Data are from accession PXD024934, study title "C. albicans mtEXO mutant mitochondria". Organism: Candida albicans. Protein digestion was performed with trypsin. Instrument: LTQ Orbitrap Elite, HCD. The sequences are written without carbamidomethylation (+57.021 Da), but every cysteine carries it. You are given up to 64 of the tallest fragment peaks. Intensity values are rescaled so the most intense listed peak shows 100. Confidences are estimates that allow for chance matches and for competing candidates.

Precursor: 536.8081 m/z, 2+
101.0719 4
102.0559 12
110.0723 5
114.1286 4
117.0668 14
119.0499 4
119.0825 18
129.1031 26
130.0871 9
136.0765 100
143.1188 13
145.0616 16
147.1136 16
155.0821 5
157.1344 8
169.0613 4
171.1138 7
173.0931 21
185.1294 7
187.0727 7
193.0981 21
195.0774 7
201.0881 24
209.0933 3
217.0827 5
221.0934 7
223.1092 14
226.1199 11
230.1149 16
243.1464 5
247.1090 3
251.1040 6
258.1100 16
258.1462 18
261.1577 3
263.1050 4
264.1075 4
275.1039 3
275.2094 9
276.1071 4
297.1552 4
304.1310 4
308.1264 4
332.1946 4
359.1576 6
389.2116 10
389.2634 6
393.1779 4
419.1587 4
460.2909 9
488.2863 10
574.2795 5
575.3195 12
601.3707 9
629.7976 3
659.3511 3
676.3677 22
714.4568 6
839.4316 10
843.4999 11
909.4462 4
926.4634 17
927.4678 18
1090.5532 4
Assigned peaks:
- 147.1136: y1
- 332.1946: y3
- 389.2116: y4
- 488.2863: y5
- 601.3707: y6
- 714.4568: y7
- 843.4999: y8
- 230.1149: b2
- 359.1576: b3
- 129.1031: y1-18
- 130.0871: y1-17
- 258.1462: y2-17
- 101.0719: imm. Q
- 102.0559: imm. E
Peptide call: TQELLVGGQK
Probability correct: 0.99
Mods: none | Explained intensity: 23% | Backbone bonds with an ion: 7 of 9 | Precursor neutral mass: 1071.602 Da | Residues whose order the peaks leave open: T1-Q2, G8-Q9
Probable second peptide in the scan: SGLAEGYSYTDANKK [z=3] - b2 145.0616, y2 275.2094, y4 460.2909, y5 575.3195, y6 676.3677, y7 839.4316, y8 926.4634